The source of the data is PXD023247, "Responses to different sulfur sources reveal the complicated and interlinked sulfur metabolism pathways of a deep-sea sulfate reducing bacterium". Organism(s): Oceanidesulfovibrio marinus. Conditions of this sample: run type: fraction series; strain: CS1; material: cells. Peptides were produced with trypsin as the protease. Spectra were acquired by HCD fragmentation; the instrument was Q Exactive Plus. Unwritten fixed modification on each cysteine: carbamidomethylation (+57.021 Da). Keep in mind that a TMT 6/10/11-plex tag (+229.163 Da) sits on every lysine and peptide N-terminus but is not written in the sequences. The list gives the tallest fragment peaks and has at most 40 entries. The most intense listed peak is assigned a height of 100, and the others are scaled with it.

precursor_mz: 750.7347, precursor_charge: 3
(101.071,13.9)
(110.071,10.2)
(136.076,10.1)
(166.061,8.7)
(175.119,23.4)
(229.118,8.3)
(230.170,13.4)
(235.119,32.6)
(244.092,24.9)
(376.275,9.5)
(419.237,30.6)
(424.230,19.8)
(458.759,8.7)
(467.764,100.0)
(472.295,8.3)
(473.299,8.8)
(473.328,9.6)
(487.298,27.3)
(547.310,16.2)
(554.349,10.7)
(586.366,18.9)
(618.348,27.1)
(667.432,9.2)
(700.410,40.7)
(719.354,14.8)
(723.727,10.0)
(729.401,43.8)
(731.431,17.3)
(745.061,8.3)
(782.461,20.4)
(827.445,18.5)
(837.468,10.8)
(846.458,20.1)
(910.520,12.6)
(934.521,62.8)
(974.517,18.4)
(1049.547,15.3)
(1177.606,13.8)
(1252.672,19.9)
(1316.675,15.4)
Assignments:
| m/z | ion |
|---|---|
| 175.12 | y1 +R |
| 487.30 | y5 |
| 586.37 | y6 +V |
| 700.41 | y7 +N |
| 837.47 | y8 +H |
| 419.24 | y8++ |
| 934.52 | y9 +P |
| 467.76 | y9++ |
| 1049.55 | y10 +D |
| 1177.61 | y11 +Q |
| 547.31 | b3 +M(+15.99)AV |
| 618.35 | b4 +A |
| 731.43 | b5 +L |
| 846.46 | b6 +D |
| 974.52 | b7 +Q |
| 1316.68 | b10 +VQD |
| 554.35 | b4-CH4SO |
| 667.43 | b5-CH4SO |
| 782.46 | b6-CH4SO |
| 910.52 | b7-CH4SO |
| 1252.67 | b10-CH4SO |
| 729.40 | precursor-CH4SO+++ |
| 745.06 | precursor-NH3+++ |
| 229.12 | internal LD |
| 235.12 | internal PH |
| 244.09 | internal DQ |
| 101.07 | Q immonium |
| 110.07 | H immonium |
| 230.17 | tag ion |
Candidate: M(+15.99)AVALDQVQDPHNVGALAR
P(correct): 99%
PTMs: oxidation on M1; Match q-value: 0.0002; Order not shown by the fragments: M1-V3, G15-A18